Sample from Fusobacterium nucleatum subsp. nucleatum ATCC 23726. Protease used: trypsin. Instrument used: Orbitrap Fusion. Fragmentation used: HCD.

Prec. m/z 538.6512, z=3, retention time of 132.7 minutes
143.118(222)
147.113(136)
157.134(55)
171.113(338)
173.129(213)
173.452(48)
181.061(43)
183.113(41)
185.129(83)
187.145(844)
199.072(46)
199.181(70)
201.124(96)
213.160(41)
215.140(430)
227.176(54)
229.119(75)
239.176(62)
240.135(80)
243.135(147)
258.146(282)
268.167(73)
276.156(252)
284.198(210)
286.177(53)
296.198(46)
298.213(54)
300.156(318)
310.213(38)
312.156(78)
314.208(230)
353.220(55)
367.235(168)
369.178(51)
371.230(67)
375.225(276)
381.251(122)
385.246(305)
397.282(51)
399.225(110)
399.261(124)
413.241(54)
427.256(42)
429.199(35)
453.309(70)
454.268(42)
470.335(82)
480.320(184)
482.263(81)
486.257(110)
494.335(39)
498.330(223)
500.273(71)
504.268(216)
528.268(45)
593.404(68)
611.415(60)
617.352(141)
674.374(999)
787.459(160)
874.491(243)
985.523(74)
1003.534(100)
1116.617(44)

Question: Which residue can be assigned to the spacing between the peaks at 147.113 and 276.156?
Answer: That is a gap of 129.043, so it matches glutamate (E) (residue mass 129.043).

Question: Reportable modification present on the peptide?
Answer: No modification to report.

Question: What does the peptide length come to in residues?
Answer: A total of 15 residues.

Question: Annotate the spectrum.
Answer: int VA-CO = 143.12 | y1 = 147.11 | int AL-CO = 157.13 | int VA = 171.11 | int SL-CO = 173.13 | int SL-H2O = 183.11 | int AL = 185.13 | a2 = 187.15 | int LL-CO = 199.18 | int SL = 201.12 | int LV = 213.16 | b2 = 215.14 | int LL = 227.18 | int EV = 229.12 | int LE = 243.14 | y2-H2O = 258.15 | y2 = 276.16 | int LVA = 284.20 | b3-H2O = 296.20 | int ALL = 298.21 | int GLE = 300.16 | b3 = 314.21 | b4-H2O = 367.24 | int SLGL = 371.23 | y3 = 375.23 | b4 = 385.25 | int LVAL = 397.28 | int GLEV = 399.23 | int LGLE = 413.24 | int ALLE = 427.26 | a5 = 470.34 | b5-H2O = 480.32 | y4-H2O = 486.26 | b5 = 498.33 | y4 = 504.27 | b6-H2O = 593.40 | b6 = 611.42 | y5 = 617.35 | y6 = 674.37 | y7 = 787.46 | y8 = 874.49 | y9-H2O = 985.52 | y9 = 1003.53 | y10 = 1116.62

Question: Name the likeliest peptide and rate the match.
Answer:
1. TLVALLESLGLEVEK (almost certain)

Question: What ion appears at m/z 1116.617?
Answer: m/z 1116.617 represents y10, namely the last 10 residues (LESLGLEVEK), charge 1+.